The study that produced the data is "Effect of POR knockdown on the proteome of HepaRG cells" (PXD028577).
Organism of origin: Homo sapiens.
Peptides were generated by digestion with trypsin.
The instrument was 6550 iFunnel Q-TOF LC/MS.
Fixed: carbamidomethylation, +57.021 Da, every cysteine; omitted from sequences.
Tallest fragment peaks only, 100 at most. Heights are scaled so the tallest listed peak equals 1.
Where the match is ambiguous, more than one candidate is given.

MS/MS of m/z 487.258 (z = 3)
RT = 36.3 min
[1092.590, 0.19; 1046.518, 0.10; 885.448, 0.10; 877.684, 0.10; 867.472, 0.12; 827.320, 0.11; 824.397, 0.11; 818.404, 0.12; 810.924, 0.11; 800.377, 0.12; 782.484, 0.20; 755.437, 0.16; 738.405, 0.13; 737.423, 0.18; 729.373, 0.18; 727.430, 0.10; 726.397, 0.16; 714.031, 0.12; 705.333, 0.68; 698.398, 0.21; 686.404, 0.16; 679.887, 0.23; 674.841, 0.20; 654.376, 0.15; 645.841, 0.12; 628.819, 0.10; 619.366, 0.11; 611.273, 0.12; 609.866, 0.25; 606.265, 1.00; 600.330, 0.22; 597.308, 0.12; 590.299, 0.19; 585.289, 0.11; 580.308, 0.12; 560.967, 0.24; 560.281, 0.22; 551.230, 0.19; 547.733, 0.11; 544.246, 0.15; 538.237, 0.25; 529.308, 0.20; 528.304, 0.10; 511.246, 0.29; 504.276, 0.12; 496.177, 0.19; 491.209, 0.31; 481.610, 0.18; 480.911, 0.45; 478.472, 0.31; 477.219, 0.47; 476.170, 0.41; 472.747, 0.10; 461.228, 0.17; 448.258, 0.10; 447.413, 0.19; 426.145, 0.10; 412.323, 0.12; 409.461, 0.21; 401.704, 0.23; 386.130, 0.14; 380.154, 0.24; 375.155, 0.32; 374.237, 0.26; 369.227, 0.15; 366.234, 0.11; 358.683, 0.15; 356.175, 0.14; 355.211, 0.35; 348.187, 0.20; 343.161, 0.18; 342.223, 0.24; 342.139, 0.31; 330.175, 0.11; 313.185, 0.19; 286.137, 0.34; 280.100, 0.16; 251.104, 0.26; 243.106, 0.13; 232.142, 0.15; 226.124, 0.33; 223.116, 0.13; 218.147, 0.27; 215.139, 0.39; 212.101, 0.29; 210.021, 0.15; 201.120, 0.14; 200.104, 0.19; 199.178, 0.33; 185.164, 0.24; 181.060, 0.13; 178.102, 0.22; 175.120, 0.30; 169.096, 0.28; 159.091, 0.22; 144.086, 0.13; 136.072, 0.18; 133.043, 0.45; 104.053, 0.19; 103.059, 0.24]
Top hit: AGATLDLLVENMGR
Match probability: 99%
Molecular formula: C61H106N18O21S
Share of listed intensity explained: 19%
Cleavages seen: 9 of 13
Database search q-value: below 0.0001
Protein's organism: Homo sapiens
Labelled peaks: 104.05 = immonium M; 175.12 = y1; 200.10 = b3; 232.14 = y2; 477.22 = y4; 511.25 = b6-H2O; 580.31 = y10++; 606.27 = y5; 705.33 = y6; 727.43 = a8; 737.42 = b8-H2O; 755.44 = b8; 818.40 = y7; 1046.52 = y9